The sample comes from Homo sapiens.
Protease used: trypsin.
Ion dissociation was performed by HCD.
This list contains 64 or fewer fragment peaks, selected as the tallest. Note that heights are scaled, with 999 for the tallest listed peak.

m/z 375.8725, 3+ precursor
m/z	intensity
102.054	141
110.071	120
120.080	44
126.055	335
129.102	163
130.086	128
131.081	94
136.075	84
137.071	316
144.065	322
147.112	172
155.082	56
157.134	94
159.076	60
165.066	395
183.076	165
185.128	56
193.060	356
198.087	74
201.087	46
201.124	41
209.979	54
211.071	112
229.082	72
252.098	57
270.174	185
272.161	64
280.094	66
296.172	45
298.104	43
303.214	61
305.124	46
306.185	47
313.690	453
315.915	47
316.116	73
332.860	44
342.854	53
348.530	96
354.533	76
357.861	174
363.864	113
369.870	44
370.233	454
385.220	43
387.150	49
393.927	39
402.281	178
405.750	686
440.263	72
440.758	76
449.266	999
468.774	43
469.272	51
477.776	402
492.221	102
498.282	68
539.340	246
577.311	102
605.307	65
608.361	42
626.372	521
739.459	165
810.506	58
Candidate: (ac)-EGSALSHVRK
Reliability: almost certain, 99%
PTMs: acetylation on the N-terminus
Calculated monoisotopic mass: 1124.5938 Da
Precursor mass error: +1.6 ppm
Share of listed intensity explained: 67%
From protein: Protein LSM12 (LSM12, Q3MHD2)
Order taken from the database: none
Peak assignments: 102.05 is immonium E, 110.07 is immonium H, 129.10 is y1-H2O, 130.09 is y1-NH3, 131.08 is int(SA-CO), 144.07 is a1, 147.11 is y1, 157.13 is int(AL-CO), 159.08 is int(SA), 185.13 is int(AL), 201.09 is a2, 201.12 is int(LS), 211.07 is b2-H2O, 229.08 is b2, 270.17 is y4++, 272.16 is int(SAL), 298.10 is b3-H2O, 303.21 is y2, 313.69 is y5++, 316.12 is b3, 369.87 is p-H2O+++, 370.23 is y6++, 387.15 is b4, 402.28 is y3, 405.75 is y7++, 440.26 is y8-H2O++, 440.76 is y8-NH3++, 449.27 is y8++, 468.77 is y9-H2O++, 469.27 is y9-H2O++ 13C, 477.78 is y9++, 539.34 is y4, 608.36 is y5-H2O, 626.37 is y5, 739.46 is y6